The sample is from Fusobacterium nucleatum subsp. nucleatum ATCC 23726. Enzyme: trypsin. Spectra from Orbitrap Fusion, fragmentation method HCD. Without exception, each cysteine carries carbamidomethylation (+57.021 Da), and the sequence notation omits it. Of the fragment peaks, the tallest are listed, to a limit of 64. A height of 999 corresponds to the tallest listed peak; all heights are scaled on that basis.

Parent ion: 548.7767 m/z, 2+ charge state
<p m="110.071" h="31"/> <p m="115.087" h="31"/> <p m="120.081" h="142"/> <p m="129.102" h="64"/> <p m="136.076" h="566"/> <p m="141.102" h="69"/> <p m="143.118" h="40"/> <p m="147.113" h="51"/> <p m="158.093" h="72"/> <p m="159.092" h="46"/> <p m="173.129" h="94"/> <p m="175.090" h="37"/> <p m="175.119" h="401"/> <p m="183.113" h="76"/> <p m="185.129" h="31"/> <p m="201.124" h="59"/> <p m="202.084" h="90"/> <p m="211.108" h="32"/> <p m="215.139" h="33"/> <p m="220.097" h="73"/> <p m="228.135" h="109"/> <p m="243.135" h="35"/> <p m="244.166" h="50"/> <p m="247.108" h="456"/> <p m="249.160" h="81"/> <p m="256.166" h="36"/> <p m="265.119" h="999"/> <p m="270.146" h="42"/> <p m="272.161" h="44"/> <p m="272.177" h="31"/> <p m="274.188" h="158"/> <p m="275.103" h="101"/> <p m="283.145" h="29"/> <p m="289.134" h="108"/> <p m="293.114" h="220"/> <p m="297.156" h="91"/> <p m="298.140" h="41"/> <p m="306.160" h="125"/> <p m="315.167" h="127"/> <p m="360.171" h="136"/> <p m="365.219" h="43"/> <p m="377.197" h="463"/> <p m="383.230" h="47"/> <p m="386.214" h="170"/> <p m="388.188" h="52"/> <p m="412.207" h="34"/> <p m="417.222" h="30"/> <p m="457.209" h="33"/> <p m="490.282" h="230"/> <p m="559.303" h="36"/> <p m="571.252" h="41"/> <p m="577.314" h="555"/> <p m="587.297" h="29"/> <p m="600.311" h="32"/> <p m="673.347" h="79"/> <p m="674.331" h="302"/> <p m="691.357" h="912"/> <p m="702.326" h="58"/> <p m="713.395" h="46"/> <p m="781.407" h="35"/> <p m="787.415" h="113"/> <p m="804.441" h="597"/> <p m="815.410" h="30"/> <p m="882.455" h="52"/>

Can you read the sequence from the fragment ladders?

For the precursor at m/z 548.7767 in charge state 2+, the neutral mass is 1095.539 Da.

y-ion ladder, read starting at the C-terminus, from H2O plus a proton (19.018):
y1 175.119: +156.101 = R
y2 306.160: +131.041 = M
y3 377.197: +71.037 = A
y4 490.282: +113.085 = L/I
y5 577.314: +87.032 = S
y6 691.357: +114.043 = N
y7 804.441: +113.084 = L/I
Last y -> MH+ (whole peptide): 292.11 = a gap that fits E + Y (order open)

Putting the steps together: <292.11>LNSLAMR. This is not a full sequence. I and L are not distinguished.

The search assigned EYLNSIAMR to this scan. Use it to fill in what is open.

The gap of 292.11 is EY, calculated 292.106.
Peptide mass: 1095.538 Da (calculated).

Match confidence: 99%
Ion assignments: 175.119 is y1; 306.160 is y2; 377.197 is y3; 490.282 is y4; 577.314 is y5; 691.357 is y6; 804.441 is y7; 293.114 is b2; 158.093 is y1-NH3; 289.134 is y2-NH3; 360.171 is y3-NH3; 559.303 is y5-H2O; 673.347 is y6-H2O; 674.331 is y6-NH3; 787.415 is y7-NH3; 275.103 is b2-H2O; 388.188 is b3-H2O; 265.119 is a2; 173.129 is int(SI-CO); 183.113 is int(SI-H2O); 185.129 is int(IA); 201.124 is int(SI); 202.084 is int(NS); 228.135 is int(LN); 272.161 is int(SIA); 297.156 is int(LNS-H2O); 315.167 is int(LNS); 136.076 is imm. Y